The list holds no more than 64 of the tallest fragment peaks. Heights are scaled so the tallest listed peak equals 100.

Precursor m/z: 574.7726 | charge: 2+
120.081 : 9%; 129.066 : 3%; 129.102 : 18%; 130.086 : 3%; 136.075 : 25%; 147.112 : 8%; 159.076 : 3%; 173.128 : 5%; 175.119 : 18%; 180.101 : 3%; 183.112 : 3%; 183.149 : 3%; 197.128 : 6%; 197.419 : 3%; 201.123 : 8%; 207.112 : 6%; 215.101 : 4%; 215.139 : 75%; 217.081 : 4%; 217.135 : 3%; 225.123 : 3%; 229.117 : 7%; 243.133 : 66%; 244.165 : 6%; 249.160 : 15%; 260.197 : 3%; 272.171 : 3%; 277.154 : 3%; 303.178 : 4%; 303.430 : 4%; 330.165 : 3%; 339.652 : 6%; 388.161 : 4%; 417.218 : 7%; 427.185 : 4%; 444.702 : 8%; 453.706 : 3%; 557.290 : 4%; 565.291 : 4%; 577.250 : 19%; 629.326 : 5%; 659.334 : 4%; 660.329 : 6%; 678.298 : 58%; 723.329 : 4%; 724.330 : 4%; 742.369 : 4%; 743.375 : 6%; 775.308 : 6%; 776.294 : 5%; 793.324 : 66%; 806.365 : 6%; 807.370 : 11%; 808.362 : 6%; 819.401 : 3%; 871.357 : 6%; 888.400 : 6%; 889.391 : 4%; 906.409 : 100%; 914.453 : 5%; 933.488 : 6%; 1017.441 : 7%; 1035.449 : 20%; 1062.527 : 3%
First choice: LELDTC(cam)NQR (confident)
Chemical formula: C45H77N15O18S
Calculated mass: 1147.5292 Da
Precursor mass error: +1.3 ppm
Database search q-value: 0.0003
From protein: Cytochrome b-c1 complex subunit 6, mitochondrial (Uqcrh, A0A2B4SXR9)
Protein's organism: Stylophora pistillata
Residues the ladder does not order: none
Assignments: y(1) at 175.119 | internal LD-CO at 201.123 | a(2) at 215.139 | internal DT at 217.081 | b(2)-H2O at 225.123 | internal LD at 229.117 | b(2) at 243.133 | y(2) at 303.178 | internal LDT at 330.165 | y(5)++ at 339.652 | y(6)-H2O++ at 388.161 | y(3) at 417.218 | y(7)-H2O++ at 444.702 | y(7)++ at 453.706 | y(4) at 577.250 | y(5) at 678.298 | y(6)-H2O at 775.308 | y(6)-NH3 at 776.294 | y(6) at 793.324 | y(7)-H2O at 888.400 | y(7) at 906.409 | y(8)-H2O at 1017.441 | y(8) at 1035.449

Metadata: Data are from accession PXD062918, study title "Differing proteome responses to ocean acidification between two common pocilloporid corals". The sample was prepared from Stylophora pistillata. The study asks how two pocilloporid corals, Stylophora pistillata and Pocillopora damicornis, adjust their proteomes to ocean acidification. Colonies were kept for about two months in seawater at control (~480 ppm), moderate (~940 ppm) or high (~2800 ppm) pCO2, and whole-body tissue was analysed by label-free quantitative proteomics with three or more replicates per species and treatment. Experimental condition: material: whole body tissue; treatment: seawater pCO2 ~940 ppm; time: 62 days; medium: seawater at 28 C; method: Q Exactive HF, label-free. Proteins were proteolysed with trypsin. The technique used to fragment the peptides was HCD.